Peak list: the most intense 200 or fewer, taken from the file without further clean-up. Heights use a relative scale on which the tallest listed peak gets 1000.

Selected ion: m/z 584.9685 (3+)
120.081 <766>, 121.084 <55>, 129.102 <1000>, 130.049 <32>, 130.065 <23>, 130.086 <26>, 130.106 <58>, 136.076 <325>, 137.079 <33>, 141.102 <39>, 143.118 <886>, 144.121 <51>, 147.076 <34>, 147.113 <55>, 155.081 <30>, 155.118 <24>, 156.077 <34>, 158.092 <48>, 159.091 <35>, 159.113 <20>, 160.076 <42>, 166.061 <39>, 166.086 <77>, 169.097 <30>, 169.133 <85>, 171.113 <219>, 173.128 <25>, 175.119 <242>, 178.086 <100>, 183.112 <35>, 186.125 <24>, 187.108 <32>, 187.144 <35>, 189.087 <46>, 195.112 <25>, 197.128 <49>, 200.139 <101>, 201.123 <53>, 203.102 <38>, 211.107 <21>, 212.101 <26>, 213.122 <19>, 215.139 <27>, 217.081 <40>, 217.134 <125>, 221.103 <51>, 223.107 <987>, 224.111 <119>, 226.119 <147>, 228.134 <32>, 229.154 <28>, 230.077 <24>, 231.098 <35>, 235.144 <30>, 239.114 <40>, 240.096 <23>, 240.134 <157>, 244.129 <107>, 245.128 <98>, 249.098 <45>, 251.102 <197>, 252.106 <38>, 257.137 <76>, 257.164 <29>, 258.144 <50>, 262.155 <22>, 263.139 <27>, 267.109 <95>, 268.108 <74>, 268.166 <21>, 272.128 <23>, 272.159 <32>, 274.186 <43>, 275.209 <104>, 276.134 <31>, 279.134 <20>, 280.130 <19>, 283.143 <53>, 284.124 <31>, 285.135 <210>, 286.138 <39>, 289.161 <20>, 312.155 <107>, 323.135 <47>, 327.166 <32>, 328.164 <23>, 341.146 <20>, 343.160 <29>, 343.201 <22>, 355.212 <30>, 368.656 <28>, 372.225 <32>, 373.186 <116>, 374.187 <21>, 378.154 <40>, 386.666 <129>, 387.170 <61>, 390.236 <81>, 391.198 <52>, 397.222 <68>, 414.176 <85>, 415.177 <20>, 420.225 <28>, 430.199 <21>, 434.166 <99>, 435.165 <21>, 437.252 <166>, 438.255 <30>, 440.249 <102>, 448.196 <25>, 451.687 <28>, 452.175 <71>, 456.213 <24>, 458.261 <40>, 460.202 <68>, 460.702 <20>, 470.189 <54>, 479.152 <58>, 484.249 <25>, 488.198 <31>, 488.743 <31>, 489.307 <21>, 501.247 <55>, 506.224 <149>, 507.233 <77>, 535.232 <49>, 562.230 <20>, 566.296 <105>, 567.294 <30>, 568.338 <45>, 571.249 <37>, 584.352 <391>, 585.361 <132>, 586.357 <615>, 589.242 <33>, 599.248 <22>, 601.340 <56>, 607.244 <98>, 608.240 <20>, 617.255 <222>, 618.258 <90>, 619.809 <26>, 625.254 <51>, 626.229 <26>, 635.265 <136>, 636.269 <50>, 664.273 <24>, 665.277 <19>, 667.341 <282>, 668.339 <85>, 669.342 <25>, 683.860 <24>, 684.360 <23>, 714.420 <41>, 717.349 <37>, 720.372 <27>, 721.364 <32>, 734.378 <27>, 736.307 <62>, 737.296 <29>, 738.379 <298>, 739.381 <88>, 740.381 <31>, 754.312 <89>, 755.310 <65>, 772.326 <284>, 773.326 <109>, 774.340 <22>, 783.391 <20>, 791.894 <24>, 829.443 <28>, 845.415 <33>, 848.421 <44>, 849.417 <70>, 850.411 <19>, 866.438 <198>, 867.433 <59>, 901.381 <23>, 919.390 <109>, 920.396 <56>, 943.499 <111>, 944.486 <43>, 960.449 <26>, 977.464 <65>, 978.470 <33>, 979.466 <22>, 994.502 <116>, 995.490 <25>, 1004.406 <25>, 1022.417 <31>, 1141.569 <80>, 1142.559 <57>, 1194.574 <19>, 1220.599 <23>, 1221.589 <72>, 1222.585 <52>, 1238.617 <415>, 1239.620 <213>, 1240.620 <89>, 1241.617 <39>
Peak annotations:
175.119: y1 +R
274.186: y2 +V
437.252: y3 +Y
566.296: y4 +E
667.341: y5 +T
738.379: y6 +A
866.438: y7 +Q
994.502: y8 +Q
1141.569: y9 +F
1238.617: y10 +P
619.809: y10++
683.860: y11++ +K
791.894: y13++ +SE
171.113: b2 +AV
258.144: b3 +S
158.092: y1-NH3
257.164: y2-NH3
420.225: y3-NH3
720.372: y6-H2O
848.421: y7-H2O
849.417: y7-NH3
977.464: y8-NH3
488.743: y8-H2O++
1220.599: y10-H2O
1221.589: y10-NH3
783.391: y13-NH3++
240.134: b3-H2O
143.118: a2
328.164: int. QQA
373.186: int. PFQ
501.247: int. PFQQ
120.081: immonium F
136.076: immonium Y
121.084: immonium F isotope
137.079: immonium Y isotope
144.121: a2 isotope
374.187: int. PFQ isotope
438.255: y3 isotope
567.294: y4 isotope
668.339: y5 isotope
669.342: y5 2nd isotope
684.360: y11++ isotope
739.381: y6 isotope
740.381: y6 2nd isotope
978.470: y8-NH3 isotope
979.466: y8-NH3 2nd isotope
1222.585: y10-NH3 isotope
1239.620: y10 isotope
1240.620: y10 2nd isotope
1241.617: y10 3rd isotope
Interpretation: AVSEKPFQQATEYVR (confidence 0.99)
Mods: none
Theoretical neutral mass: 1751.8842 Da
Precursor error: -0.3 ppm
Explained intensity: 36%
Bond coverage: 13 of 14
Observed mass: 1751.884 Da
Peptide ends: one end was not made by the enzyme

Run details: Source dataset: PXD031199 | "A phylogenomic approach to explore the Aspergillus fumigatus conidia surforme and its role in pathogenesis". Sample conditions: material: conidial surface peptides (trypsin shaving); medium: potato dextrose agar. The proteins underwent trypsin digestion. Spectra from Q Exactive HF.